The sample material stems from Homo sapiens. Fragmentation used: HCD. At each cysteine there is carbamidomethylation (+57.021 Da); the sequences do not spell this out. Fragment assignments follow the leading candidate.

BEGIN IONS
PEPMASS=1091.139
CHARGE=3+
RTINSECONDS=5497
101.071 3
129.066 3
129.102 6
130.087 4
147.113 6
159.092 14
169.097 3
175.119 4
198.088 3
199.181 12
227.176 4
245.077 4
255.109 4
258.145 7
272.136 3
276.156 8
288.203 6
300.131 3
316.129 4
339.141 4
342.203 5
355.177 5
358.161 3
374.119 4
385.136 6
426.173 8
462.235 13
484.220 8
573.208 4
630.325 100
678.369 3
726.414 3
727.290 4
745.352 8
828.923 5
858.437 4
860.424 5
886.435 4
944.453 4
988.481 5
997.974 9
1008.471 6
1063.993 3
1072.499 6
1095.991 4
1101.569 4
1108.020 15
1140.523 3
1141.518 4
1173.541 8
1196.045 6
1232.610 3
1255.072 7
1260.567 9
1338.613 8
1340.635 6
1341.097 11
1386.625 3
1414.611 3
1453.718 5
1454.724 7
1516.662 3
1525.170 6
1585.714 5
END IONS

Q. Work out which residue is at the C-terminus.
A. The residue is lysine (K).

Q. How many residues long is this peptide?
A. Length: 30 residues.

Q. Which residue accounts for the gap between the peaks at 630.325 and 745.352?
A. The spacing of 115.027 matches aspartate (D), whose residue mass is 115.027.

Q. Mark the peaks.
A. a2+ = 101.071, b2+ = 129.066, y1-H2O+ = 129.102, y1-NH3+ = 130.087, y1+ = 147.113, Imm-W = 159.092, int. PA = 169.097, int. LL-CO = 199.181, int. LL = 227.176, int. ED = 245.077, y2-H2O+ = 258.145, a5+ = 272.136, y2+ = 276.156, b5+ = 300.131, int. WE = 316.129, b6-H2O+ = 339.141, int. DLL = 342.203, int. PAW = 355.177, b7-H2O+ = 426.173, y3+ = 462.235, int. PAWE = 484.220, b8-H2O+ = 573.208, y5+ = 630.325, y11++ = 678.369, y6+ = 745.352, y13++ = 828.923, y7+ = 858.437, y14++ = 886.435, y16++ = 1008.471, y17-NH3++ = 1063.993, y17++ = 1072.499, y18++ = 1108.020, y19++ = 1173.541, y20++ = 1255.072, y22++ = 1341.097, y23++ = 1414.611

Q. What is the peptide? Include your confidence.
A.
- GAGGGGSM[Oxidation]GDYMAQEDDWDRDLLLDPAWEK: 99%

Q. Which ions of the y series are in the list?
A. y1, y2, y3, y5, y6, y7, y11, y13, y14, y16, y17, y18, y19, y20, y22 and y23.

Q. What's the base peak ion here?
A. That's y5+ at m/z 630.325, in other words the last 5 residues (PAWEK), charge 1+.

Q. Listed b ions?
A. b2 and b5.